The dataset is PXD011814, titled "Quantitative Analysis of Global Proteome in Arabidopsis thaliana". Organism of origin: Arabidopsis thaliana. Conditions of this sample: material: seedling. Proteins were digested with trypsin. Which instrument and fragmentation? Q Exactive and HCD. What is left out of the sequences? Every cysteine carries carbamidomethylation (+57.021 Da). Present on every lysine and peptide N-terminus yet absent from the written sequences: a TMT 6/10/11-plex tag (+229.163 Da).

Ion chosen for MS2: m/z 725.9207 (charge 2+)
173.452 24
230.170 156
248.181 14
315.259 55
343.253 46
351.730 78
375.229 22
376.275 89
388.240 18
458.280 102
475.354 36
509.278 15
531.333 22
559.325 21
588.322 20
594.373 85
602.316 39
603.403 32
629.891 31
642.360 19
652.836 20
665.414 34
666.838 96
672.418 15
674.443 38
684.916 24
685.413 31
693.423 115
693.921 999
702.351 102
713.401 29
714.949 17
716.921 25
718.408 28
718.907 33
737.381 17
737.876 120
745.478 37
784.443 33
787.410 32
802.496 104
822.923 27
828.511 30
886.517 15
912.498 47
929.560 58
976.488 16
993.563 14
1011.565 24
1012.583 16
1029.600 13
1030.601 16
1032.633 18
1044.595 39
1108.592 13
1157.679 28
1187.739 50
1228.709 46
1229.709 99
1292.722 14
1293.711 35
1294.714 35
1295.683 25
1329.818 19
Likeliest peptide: LDTM[+15.9949]AAQVK (confidence 99%)
Mods: oxidation on M4
Formula: C57[13C]8H113N13[15N]2O19S
Calculated monoisotopic mass: 1449.8267 Da
Mass error: +0.1 ppm
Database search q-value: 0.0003
Measured neutral mass: 1449.827 Da
What each peak is: intact tag at 230.17, a1 at 315.26, b1 at 343.25, y1 at 376.28, b2 at 458.28, y2 at 475.35, a3 at 531.33, b3 at 559.33, y3 at 603.40, y4 at 674.44, precursor-64(2+) at 693.92, b5-64 at 713.40, precursor-18(2+) at 716.92, y5 at 745.48, b6-64 at 784.44, y6-64 at 828.51, b7-64 at 912.50, y7-64 at 929.56, b7 at 976.49, y7 at 993.56, b8-64 at 1011.57, y8-64 at 1044.60, y8 at 1108.59